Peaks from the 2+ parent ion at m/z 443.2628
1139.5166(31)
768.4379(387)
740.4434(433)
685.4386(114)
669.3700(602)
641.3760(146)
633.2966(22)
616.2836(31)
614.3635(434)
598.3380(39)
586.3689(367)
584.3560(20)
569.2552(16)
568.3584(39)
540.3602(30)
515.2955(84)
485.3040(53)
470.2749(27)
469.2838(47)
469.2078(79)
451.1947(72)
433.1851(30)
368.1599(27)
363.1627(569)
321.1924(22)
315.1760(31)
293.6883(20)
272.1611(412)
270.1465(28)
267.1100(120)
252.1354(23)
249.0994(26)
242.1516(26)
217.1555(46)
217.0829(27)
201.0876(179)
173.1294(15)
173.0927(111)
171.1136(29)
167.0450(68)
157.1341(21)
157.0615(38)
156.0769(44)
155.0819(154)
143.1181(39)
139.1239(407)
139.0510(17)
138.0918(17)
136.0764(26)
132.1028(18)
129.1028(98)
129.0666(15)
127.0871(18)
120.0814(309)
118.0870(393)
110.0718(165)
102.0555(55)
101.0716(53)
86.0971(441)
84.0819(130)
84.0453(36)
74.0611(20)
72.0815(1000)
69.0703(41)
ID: AELRAGAVV
Assignment confidence: high, 95%
Not ruled out: none found
Mods: none
Formula: C38H68N12O12
Calculated monoisotopic mass: 884.5080 Da
Explained intensity: 48%
Cleavages seen: 5 of 8
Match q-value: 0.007
Precursor neutral mass: 884.511 Da
Explained peaks:
1139.5166(31) unassigned
768.4379(387) b8
740.4434(433) a8
685.4386(114) y7
669.3700(602) b7
641.3760(146) a7
633.2966(22) unassigned
616.2836(31) unassigned
614.3635(434) unassigned
598.3380(39) b6
586.3689(367) unassigned
584.3560(20) unassigned
569.2552(16) unassigned
568.3584(39) unassigned
540.3602(30) unassigned
515.2955(84) unassigned
485.3040(53) unassigned
470.2749(27) b4
469.2838(47) unassigned
469.2078(79) unassigned
451.1947(72) unassigned
433.1851(30) unassigned
368.1599(27) unassigned
363.1627(569) unassigned
321.1924(22) unassigned
315.1760(31) unassigned
293.6883(20) unassigned
272.1611(412) unassigned
270.1465(28) unassigned
267.1100(120) unassigned
252.1354(23) unassigned
249.0994(26) unassigned
242.1516(26) unassigned
217.1555(46) y2
217.0829(27) unassigned
201.0876(179) b2
173.1294(15) unassigned
173.0927(111) a2
171.1136(29) unassigned
167.0450(68) unassigned
157.1341(21) unassigned
157.0615(38) unassigned
156.0769(44) unassigned
155.0819(154) unassigned
143.1181(39) unassigned
139.1239(407) unassigned
139.0510(17) unassigned
138.0918(17) unassigned
136.0764(26) unassigned
132.1028(18) unassigned
129.1028(98) unassigned
129.0666(15) unassigned
127.0871(18) unassigned
120.0814(309) unassigned
118.0870(393) y1
110.0718(165) unassigned
102.0555(55) immonium E
101.0716(53) unassigned
86.0971(441) immonium L/I
84.0819(130) unassigned
84.0453(36) immonium E-H2O
74.0611(20) unassigned
72.0815(1000) immonium V
69.0703(41) unassigned

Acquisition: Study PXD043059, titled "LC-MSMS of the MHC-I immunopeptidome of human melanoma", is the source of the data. In terms of species, the sample is from Homo sapiens. Sample details: extract: MHC class I immunoprecipitated peptides. Enzyme: none (no digestion step). Acquisition was done on orbitrap.